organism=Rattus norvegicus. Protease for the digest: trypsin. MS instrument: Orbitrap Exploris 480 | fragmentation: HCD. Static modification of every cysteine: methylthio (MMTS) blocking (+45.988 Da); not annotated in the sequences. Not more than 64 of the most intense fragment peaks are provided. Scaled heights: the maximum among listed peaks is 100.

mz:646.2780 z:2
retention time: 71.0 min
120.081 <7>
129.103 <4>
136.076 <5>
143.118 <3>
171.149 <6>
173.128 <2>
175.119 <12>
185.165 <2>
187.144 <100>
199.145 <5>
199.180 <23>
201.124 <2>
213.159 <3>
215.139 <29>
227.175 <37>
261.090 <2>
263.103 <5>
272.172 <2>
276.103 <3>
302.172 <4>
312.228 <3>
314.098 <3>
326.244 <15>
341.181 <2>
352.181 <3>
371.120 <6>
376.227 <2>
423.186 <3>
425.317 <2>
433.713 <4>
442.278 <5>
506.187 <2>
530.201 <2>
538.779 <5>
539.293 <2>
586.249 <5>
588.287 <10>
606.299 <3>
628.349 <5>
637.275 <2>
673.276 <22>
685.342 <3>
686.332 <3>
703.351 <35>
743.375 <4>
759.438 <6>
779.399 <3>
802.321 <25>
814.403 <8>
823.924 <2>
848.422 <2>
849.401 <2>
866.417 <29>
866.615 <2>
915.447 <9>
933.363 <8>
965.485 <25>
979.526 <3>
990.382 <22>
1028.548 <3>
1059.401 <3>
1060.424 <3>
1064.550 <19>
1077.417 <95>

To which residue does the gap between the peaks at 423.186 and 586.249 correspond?
For a gap of 163.063, the match is tyrosine (Y), with residue mass 163.063.

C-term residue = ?
Arginine, i.e. R.

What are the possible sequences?
TLSGMESYCVR
Confidence in the match: very high
Could also be: nothing close

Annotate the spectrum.
175.119 -> y1; 423.186 -> y3; 586.249 -> y4; 673.276 -> y5; 802.321 -> y6; 933.363 -> y7; 990.382 -> y8; 1077.417 -> y9; 215.139 -> b2; 302.172 -> b3; 1059.401 -> y9-H2O; 530.201 -> y9-H2O 2+; 341.181 -> b4-H2O; 187.144 -> a2; 637.275 -> precursor-H2O 2+; 173.128 -> internal LS-CO; 201.124 -> internal LS; 261.090 -> internal ME; 276.103 -> internal SGM; 136.076 -> imm(Y)

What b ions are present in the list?
b2 and b3.

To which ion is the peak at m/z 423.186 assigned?
m/z 423.186 corresponds to y3, i.e. the last 3 residues (CVR), charge 1+.

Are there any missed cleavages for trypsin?
None were missed.

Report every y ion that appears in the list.
y1, y3, y4, y5, y6, y7, y8 and y9.